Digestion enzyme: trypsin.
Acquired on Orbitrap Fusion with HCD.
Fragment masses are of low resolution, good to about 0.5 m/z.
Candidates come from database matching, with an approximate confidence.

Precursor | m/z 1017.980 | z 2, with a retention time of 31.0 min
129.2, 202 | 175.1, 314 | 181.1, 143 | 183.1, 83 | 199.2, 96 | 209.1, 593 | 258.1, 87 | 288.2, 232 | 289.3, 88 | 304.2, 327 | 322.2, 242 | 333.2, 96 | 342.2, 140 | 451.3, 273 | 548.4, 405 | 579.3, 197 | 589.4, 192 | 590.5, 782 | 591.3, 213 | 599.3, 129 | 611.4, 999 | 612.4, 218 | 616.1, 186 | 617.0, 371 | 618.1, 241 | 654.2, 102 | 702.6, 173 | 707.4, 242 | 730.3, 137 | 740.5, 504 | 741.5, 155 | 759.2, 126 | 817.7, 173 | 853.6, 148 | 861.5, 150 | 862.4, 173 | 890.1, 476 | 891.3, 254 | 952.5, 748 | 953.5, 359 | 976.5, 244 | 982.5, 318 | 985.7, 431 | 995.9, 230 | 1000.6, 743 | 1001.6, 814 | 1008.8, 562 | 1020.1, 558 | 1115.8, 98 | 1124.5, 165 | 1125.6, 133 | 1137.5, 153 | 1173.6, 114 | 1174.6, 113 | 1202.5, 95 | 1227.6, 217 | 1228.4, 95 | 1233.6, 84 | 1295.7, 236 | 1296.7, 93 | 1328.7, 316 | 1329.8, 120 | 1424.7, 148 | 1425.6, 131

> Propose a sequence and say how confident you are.
HALEQQTCATPDEPPELR
Estimated confidence: 99%
Alternatives: -

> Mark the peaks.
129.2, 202 ? | 175.1, 314 y1 | 181.1, 143 a2 | 183.1, 83 ? | 199.2, 96 ? | 209.1, 593 b2 | 258.1, 87 ? | 288.2, 232 y2 | 289.3, 88 ? | 304.2, 327 b3-H2O | 322.2, 242 b3 | 333.2, 96 ? | 342.2, 140 ? | 451.3, 273 b4 | 548.4, 405 ? | 579.3, 197 b5 | 589.4, 192 ? | 590.5, 782 ? | 591.3, 213 ? | 599.3, 129 ? | 611.4, 999 y5 | 612.4, 218 y5 isotope | 616.1, 186 ? | 617.0, 371 ? | 618.1, 241 ? | 654.2, 102 ? | 702.6, 173 ? | 707.4, 242 b6 | 730.3, 137 ? | 740.5, 504 y6 | 741.5, 155 y6 isotope | 759.2, 126 ? | 817.7, 173 ? | 853.6, 148 ? | 861.5, 150 ? | 862.4, 173 ? | 890.1, 476 ? | 891.3, 254 ? | 952.5, 748 y8 | 953.5, 359 y8 isotope | 976.5, 244 ? | 982.5, 318 b9 | 985.7, 431 ? | 995.9, 230 ? | 1000.6, 743 ? | 1001.6, 814 ? | 1008.8, 562 parent-H2O++ | 1020.1, 558 ? | 1115.8, 98 ? | 1124.5, 165 y10 | 1125.6, 133 y10 isotope | 1137.5, 153 ? | 1173.6, 114 ? | 1174.6, 113 ? | 1202.5, 95 ? | 1227.6, 217 y11 | 1228.4, 95 y11 isotope | 1233.6, 84 ? | 1295.7, 236 b12 | 1296.7, 93 b12 isotope | 1328.7, 316 y12 | 1329.8, 120 y12 isotope | 1424.7, 148 b13 | 1425.6, 131 b13 isotope

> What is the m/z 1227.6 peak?
At m/z 1227.6: y11, corresponding to the last 11 residues (CATPDEPPELR), charge 1+.

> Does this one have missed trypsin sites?
None.

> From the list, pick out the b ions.
b2, b3, b4, b5, b6, b9, b12 and b13.

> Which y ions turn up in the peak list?
y1, y2, y5, y6, y8, y10, y11 and y12.